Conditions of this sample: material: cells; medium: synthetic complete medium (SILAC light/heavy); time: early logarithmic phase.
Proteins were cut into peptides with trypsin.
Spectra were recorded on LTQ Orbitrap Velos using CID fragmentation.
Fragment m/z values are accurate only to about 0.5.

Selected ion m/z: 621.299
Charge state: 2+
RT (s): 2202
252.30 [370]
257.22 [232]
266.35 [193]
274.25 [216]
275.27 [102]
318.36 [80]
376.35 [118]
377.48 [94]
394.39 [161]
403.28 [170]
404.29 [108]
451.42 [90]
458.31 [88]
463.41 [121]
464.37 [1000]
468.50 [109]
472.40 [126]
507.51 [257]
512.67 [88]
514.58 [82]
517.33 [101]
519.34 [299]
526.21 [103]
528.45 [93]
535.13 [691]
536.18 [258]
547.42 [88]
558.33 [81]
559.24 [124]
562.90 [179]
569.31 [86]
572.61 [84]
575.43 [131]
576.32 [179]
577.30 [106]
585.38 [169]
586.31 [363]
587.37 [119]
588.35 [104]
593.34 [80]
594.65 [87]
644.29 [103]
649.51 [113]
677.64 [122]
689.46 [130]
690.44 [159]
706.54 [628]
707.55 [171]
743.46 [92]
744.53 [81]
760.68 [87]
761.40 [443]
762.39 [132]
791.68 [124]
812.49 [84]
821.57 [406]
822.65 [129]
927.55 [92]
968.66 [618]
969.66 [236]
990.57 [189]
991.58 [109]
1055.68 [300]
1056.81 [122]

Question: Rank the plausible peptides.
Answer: WSFDGNAPDVK(+6), secure

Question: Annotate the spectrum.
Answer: 252.30 y2 | 464.37 y4 | 649.51 y6 | 706.54 y7 | 821.57 y8 | 968.66 y9 | 1055.68 y10 | 528.45 y10^2 | 274.25 b2 | 593.34 b5 | 990.57 b9 | 403.28 b3-H2O | 575.43 b5-H2O | 690.44 b6-NH3 | 761.40 b7-NH3 | 689.46 b6-H2O or y7-NH3 | 707.55 y7 M+1 | 762.39 b7-NH3 M+1 | 822.65 y8 M+1 | 969.66 y9 M+1 | 991.58 b9 M+1 | 1056.81 y10 M+1

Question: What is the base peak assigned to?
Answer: m/z 464.37, ion y4, the last 4 residues (PDVK), charge 1+.

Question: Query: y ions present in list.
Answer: y2, y4, y6, y7, y8, y9 and y10.